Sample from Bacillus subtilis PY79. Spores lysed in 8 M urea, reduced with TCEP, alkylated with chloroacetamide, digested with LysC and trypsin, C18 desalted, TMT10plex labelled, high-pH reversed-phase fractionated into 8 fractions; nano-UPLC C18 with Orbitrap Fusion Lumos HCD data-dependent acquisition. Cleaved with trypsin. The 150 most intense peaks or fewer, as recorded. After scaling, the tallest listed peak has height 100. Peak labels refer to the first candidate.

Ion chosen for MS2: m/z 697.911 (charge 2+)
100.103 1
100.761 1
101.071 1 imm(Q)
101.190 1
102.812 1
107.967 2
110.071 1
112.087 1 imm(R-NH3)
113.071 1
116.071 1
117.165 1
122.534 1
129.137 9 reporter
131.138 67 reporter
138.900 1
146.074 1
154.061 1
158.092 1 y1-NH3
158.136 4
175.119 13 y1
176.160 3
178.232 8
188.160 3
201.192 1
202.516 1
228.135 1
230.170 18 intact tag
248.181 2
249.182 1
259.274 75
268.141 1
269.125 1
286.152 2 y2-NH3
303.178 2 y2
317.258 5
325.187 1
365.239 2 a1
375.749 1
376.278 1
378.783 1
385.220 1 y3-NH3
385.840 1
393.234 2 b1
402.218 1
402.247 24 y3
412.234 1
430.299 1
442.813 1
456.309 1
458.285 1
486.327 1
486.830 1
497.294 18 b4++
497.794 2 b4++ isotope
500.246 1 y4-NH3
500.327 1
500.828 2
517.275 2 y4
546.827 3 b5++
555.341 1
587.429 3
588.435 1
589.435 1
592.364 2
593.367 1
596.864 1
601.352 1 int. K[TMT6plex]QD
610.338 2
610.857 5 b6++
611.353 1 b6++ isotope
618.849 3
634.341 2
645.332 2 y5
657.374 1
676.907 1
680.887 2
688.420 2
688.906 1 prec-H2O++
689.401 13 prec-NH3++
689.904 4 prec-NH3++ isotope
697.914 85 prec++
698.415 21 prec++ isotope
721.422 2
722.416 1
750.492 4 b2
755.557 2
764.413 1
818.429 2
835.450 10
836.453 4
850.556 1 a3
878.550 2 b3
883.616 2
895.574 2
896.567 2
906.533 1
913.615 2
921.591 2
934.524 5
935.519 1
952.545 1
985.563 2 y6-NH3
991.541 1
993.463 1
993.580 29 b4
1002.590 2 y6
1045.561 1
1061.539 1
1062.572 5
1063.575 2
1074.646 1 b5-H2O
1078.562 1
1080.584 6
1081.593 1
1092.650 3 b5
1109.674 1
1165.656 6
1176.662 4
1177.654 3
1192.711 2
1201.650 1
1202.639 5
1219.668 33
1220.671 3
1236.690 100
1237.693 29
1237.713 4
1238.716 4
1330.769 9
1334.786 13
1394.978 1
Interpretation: [TMT6plex]-YK[TMT6plex]QDVQR - 0.99
PTMs: a TMT 6/10/11-plex tag on the N-terminus and a TMT 6/10/11-plex tag on K2
Source protein: Surfactin synthase subunit 2 (srfAB, Q04747)
Position in protein: 107-113
Taxon: Bacillus subtilis
Precursor neutral mass: 1393.807 Da